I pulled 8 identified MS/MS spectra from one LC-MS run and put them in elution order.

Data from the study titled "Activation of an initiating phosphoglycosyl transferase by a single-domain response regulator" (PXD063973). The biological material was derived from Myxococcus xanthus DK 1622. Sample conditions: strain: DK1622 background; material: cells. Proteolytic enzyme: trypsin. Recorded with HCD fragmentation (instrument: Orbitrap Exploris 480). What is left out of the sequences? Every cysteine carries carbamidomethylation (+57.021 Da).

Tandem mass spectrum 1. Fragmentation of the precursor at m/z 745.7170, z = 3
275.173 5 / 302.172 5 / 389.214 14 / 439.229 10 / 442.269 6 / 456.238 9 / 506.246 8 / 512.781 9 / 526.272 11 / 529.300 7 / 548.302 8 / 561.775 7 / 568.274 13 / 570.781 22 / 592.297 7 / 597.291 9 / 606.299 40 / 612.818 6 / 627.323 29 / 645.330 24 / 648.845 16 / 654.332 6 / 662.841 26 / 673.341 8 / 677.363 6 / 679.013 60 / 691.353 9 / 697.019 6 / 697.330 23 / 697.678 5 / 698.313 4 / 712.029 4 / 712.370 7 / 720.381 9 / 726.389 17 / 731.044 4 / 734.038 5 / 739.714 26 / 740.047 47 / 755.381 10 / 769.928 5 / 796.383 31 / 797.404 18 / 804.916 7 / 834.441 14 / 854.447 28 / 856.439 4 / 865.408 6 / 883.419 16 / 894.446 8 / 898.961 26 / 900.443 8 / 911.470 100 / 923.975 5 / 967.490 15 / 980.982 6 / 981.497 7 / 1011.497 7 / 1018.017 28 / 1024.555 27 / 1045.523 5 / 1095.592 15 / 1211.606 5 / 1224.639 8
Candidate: TVTHEEVSKEALGGAVTHNQK (99%)
Fragment matches:
- y9, 911.470
- y19^3, 679.013
- parent-NH3^3, 740.047
- b11^2, 606.299
- b7, 796.383
- y5, 627.323
- y8, 854.447
- y19^2, 1018.017
- y10, 1024.555
- y17^2, 898.961
- b12^2, 662.841
- parent-H2O^3, 739.714
- y18^3, 645.330
- b10^2, 570.781
- y6, 726.389
- b8, 883.419
- y18^2, 967.490
- y11, 1095.592
- y3, 389.214
- y16^2, 834.441
- b5, 568.274
- y4, 526.272
- b15^2, 755.381
- b4, 439.229
- y14^2, 720.381
- y9^2, 456.238
- b11-H2O^2, 597.291
- y10^2, 512.781
- b13^2, 691.353
- y9-NH3, 894.446
- y11^2, 548.302
- y12, 1224.639
- b10-H2O^2, 561.775
- b16^2, 804.916
- b8-H2O, 865.408
- y12^2, 612.818
- b19^2, 980.982
- b12-NH3^2, 654.332
- internal-KEAL, 442.269
- y15^2, 769.928
- b18^2, 923.975
- b3, 302.172
- y2, 275.173

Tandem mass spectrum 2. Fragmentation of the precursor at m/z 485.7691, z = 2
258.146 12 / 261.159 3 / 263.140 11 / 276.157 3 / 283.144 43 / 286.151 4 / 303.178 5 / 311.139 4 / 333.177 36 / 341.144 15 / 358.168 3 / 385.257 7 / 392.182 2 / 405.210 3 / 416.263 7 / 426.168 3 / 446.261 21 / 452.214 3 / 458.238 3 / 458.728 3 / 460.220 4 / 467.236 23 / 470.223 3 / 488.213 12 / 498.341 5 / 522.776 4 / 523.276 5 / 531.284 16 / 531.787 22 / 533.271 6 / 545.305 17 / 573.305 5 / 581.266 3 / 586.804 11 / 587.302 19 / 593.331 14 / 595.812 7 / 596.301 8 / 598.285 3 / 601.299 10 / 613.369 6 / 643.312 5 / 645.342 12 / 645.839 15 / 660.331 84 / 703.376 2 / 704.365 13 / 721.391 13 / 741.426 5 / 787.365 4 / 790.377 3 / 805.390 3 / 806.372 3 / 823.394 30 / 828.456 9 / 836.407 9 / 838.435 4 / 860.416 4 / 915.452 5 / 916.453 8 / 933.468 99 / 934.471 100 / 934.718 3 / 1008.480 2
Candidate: AASGADIPLR (90%)
Fragment matches:
- y8, 828.456
- y3, 385.257
- y5, 613.369
- y7, 741.426
- y4, 498.341
- b5, 358.168
Likely co-fragmented peptide: YVEKPDQFIGEK/3 at m/z 484.92, with b2 263.140, y2 276.157, y3 333.177, b3 392.182, y4 446.261, y5 593.331, y6 721.391, b7 860.416, y8 933.468

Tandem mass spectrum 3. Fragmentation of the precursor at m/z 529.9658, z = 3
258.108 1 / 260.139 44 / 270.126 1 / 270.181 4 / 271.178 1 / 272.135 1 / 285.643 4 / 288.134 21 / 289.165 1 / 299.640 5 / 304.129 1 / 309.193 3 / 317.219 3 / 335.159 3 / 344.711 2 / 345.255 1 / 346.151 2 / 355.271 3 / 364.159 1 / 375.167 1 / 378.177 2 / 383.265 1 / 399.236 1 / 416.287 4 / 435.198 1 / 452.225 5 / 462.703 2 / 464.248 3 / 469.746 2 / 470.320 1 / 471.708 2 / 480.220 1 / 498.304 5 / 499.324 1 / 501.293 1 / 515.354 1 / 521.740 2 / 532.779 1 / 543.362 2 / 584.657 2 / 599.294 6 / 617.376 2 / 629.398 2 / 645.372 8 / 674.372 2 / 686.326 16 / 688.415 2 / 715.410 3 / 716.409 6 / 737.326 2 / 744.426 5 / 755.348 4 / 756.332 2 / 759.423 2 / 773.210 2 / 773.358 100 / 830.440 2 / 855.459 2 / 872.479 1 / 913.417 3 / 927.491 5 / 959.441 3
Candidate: LREVFAQDNVAVVK (90%)
Fragment matches:
- b5, 645.372
- b6, 716.409
- y7, 744.426
- b4, 498.304
- y4, 416.287
- y8-NH3, 855.459
- y6, 629.398
- a5, 617.376
- a6, 688.415
- y8, 872.479
- y5, 515.354
- b3, 399.236
Likely co-fragmented peptide: TWSSFYNR/2 at m/z 530.75, with b2 288.134, b3 375.167, y3 452.225, y4 599.294, y5 686.326, y6 773.358, y7 959.441

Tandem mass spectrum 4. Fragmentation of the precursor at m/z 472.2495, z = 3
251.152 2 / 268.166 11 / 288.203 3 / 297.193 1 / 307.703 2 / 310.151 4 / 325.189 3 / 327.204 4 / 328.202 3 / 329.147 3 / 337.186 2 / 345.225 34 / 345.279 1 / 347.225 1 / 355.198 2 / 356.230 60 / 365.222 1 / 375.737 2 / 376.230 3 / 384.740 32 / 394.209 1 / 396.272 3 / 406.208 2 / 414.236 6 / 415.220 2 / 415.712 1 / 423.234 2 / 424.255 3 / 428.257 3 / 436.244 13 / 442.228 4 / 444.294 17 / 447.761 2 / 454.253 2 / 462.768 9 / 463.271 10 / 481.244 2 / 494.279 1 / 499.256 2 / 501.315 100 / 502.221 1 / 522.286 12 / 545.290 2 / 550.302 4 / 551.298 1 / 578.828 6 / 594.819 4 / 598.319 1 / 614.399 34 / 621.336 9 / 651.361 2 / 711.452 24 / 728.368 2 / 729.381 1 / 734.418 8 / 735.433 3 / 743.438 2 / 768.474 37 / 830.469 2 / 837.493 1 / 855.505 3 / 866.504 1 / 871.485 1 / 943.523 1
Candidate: EELTAHLAGQFAK (90%)
Fragment matches:
- y8^2, 436.244
- y10^2, 522.286
- y6, 621.336
- y7, 734.418
- y11^2, 578.828
- y5, 550.302
- y8, 871.485
- y3, 365.222

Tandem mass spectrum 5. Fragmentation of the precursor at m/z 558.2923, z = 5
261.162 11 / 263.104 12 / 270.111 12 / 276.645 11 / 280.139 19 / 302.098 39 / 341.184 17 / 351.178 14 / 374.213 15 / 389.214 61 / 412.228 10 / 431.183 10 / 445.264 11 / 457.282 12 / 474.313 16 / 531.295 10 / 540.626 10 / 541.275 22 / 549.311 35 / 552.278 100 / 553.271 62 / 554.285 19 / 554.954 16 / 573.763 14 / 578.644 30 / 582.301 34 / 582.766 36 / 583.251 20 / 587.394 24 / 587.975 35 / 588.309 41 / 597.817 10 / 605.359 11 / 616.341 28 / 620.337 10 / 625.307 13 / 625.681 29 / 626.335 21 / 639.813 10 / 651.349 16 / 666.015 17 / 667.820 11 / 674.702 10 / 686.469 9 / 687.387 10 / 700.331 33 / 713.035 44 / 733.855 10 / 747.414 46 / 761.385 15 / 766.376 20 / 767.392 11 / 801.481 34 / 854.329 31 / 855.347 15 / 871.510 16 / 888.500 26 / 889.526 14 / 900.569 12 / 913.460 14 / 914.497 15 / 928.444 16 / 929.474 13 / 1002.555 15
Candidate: AAHAAGLTHHNIKPENVLFDVYGNAK (90%)
Fragment matches:
- y5, 552.278
- y4, 389.214
- b20^3, 713.035
- b17^3+i, 588.309
- b17^3, 587.975
- b18^3, 625.681
- b11^2, 541.275
- y7, 766.376
- y10-H2O^2, 554.285
- b3, 280.139
- y6, 651.349
- b16^3, 554.954
- b4, 351.178
- b18-NH3^2, 929.474
- y5^2, 276.645
- b12^2, 597.817
- b19^3, 674.702

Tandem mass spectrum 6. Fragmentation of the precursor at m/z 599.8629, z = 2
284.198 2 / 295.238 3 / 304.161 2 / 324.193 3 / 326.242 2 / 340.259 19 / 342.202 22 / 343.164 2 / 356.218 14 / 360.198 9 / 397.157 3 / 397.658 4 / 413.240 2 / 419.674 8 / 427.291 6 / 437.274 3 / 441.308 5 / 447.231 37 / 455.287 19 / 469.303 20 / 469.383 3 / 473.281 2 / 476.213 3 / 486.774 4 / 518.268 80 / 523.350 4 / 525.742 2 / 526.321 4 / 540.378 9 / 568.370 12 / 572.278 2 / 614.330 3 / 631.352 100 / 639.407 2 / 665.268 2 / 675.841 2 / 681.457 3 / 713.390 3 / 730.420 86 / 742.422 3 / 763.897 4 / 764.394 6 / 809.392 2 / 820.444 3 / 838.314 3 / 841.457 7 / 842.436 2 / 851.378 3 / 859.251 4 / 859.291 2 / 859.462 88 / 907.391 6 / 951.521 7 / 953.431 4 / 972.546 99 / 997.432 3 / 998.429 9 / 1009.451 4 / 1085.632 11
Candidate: LLLEVLASQGR (99%)
Fragment matches:
- y6, 631.352
- y9, 972.546
- y8, 859.462
- y7, 730.420
- y5, 518.268
- y4, 447.231
- internal-LEV, 342.202
- b4, 469.303
- b3, 340.259
- internal-LLEV, 455.287
- internal-LLE, 356.218
- b5, 568.370
- y10, 1085.632
- y3, 360.198
- a5, 540.378
- y8-H2O, 841.457
- a4, 441.308
- y9^2, 486.774
- internal-LEV-H2O, 324.193
- y7-NH3, 713.390
- b6, 681.457
- y6-NH3, 614.330
- y8-NH3, 842.436
- internal-VLA, 284.198
- internal-EVLA, 413.240

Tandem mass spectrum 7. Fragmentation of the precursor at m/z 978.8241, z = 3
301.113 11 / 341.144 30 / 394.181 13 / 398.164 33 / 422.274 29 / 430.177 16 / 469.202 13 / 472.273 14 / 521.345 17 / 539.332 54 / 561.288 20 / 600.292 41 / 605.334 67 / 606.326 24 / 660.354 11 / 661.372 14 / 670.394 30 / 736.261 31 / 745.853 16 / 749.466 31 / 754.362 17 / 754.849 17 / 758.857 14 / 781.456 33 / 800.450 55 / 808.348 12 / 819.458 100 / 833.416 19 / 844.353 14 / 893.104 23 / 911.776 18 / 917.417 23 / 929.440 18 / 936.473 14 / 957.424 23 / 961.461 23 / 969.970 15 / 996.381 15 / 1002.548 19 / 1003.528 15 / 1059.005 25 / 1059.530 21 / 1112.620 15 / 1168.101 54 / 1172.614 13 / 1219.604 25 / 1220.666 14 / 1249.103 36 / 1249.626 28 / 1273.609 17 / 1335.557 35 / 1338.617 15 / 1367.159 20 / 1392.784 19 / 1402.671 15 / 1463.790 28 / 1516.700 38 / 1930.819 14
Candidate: TIKETFVPPVKVPYPFM[Oxidation]DNDPNEGAI (90%)
Fragment matches:
- b7, 819.458
- b14^2, 800.450
- b20^2, 1168.101
- y6, 600.292
- y12, 1335.557
- internal-PNEG, 398.164
- internal-PFM[Oxidation]DND, 736.261
- b12^2, 670.394
- internal-PNE, 341.144
- internal-PPVK, 422.274
- y17^2, 961.461
- b22^2, 1273.609
- b10, 1112.620
- b4, 472.273
- internal-PNEGA, 469.202
- internal-NEG, 301.113

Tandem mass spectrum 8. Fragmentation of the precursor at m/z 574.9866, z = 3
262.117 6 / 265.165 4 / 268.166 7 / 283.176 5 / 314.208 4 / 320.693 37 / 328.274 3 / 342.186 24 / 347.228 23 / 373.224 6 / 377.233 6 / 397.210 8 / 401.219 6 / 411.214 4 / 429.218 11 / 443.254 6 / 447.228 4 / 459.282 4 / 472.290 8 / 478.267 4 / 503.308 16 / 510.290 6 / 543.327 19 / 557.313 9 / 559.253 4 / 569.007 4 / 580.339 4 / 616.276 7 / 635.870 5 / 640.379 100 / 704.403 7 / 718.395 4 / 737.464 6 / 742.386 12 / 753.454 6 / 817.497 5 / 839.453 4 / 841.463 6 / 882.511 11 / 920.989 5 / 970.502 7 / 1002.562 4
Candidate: TVLEMPAVELPAVTPR (99%)
Fragment matches:
- y6, 640.379
- y6^2, 320.693
- y5, 543.327
- b7, 742.386
- y8, 882.511
- internal-PAVE, 397.210
- y4, 472.290
- internal-PAV, 268.166
- b9, 970.502
- y7, 753.454
- y3, 373.224
- y7^2, 377.233
- b4, 443.254
- b8, 841.463
- b3, 314.208